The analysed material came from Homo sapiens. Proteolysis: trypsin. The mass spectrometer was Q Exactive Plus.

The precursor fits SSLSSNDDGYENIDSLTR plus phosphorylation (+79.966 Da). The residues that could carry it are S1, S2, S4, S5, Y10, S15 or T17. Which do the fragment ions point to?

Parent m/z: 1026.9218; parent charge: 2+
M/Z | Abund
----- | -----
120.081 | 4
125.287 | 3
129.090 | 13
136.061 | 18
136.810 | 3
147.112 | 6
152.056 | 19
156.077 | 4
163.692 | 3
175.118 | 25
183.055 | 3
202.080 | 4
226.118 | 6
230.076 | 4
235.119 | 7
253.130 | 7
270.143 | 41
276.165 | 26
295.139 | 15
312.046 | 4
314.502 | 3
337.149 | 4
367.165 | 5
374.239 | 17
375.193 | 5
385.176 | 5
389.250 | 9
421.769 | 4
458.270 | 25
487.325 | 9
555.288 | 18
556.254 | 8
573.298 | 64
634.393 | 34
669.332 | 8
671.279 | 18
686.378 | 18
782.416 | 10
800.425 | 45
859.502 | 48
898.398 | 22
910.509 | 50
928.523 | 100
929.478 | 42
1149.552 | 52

y2 at 276.165 and y3 at 389.250 can be matched with the modification on S15, but not with it on T17. The modification must be on S15, not on Y10, to fit y4 at 556.254, y5 at 671.279 and y7 at 898.398. The fragment evidence, y4 at 556.254, y5 at 671.279 and y7 at 898.398, agrees with S15 but not with S5. So it is S15: SSLSSNDDGYENIDS[+79.9663]LTR.

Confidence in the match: almost certain, 98%
Fragment ions:
175.118  y1
202.080  internal SN
230.076  internal ND
270.143  b3-H2O
276.165  y2
375.193  b4
389.250  y3
458.270  y4-H3PO4
556.254  y4
573.298  y5-H3PO4
671.279  y5
686.378  y6-H3PO4
800.425  y7-H3PO4
898.398  y7
929.478  y8-H3PO4
1149.552  y10-H3PO4